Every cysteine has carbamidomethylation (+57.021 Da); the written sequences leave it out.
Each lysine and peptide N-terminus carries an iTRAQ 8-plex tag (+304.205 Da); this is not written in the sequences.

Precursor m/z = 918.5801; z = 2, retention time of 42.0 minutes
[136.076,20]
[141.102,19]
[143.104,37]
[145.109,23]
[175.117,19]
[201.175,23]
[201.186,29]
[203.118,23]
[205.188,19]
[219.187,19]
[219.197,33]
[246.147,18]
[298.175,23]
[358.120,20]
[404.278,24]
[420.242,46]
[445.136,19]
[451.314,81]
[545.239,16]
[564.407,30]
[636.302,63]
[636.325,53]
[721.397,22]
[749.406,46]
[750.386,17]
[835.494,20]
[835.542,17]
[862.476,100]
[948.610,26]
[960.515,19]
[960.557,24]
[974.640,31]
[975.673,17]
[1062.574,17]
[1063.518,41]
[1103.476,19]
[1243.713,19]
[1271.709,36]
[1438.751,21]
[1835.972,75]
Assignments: b1 at 420.242, y1 at 451.314, y2 at 564.407, b3 at 636.325, b4 at 749.406, b5 at 862.476, y6 at 974.640
Peptide call: DTDLLPSLILK - near certain
Modifications: only the fixed ones
Formula: C70[13C]14H146N18[15N]2O24
Precursor error: +12.4 ppm
Bonds covered: 6 of 10
Species: Arachis hypogaea
Measured neutral mass: 1835.146 Da
Residues the ladder does not order: T2-D3, P6-I9

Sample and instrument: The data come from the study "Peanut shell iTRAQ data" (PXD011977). The sample analysed here came from Arachis hypogaea. Sample conditions: run type: fraction series; material: shell; extract: high-pH reversed-phase peptide fraction; itraq channels: mixed treatment conditions. The peptides come from proteins digested with trypsin. MS instrument: TripleTOF 5600.